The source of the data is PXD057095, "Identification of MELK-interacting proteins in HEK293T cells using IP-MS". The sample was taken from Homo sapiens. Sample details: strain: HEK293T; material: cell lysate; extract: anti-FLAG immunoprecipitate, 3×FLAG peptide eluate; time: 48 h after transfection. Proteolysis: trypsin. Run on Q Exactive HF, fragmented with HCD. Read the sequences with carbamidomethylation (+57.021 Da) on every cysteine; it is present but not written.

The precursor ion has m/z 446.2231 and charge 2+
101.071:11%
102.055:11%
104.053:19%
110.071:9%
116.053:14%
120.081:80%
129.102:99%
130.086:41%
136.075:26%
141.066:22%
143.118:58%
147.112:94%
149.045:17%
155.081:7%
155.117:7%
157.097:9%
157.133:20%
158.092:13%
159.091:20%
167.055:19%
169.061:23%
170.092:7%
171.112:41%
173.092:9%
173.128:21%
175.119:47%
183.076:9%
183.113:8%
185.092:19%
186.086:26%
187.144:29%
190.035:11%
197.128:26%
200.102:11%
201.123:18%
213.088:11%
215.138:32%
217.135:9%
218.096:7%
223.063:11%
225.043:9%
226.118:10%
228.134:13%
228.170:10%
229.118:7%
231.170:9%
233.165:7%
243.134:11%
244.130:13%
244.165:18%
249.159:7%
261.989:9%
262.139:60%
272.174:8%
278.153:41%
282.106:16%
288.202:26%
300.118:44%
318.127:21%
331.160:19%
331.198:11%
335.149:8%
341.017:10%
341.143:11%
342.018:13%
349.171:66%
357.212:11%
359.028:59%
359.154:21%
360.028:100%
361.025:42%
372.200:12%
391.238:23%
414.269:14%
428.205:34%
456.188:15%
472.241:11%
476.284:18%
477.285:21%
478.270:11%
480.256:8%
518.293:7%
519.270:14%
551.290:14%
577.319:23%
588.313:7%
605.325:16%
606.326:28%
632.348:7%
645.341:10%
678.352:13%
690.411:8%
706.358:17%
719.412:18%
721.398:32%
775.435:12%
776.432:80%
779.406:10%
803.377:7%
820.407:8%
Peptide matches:
* ANEWLMK	very strong
Modifications: none; Molecular formula: C40H62N10O11S; Precursor mass error: -0.4 ppm; Bonds covered: 6 of 6; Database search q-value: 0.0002; Source protein: Myosin-14 (MYH14, Q7Z406); Protein positions: 607-613; Neutral mass: 890.432 Da
Assigned peaks: 102.055 immonium E | 104.053 immonium M | 129.102 y1-18 | 130.086 y1-17 | 147.112 y1 | 158.092 a2 | 159.091 immonium W | 169.061 b2-17 | 186.086 b2 | 278.153 y2 | 391.238 y3 | 577.319 y4 | 706.358 y5 | 803.377 y6-17 | 820.407 y6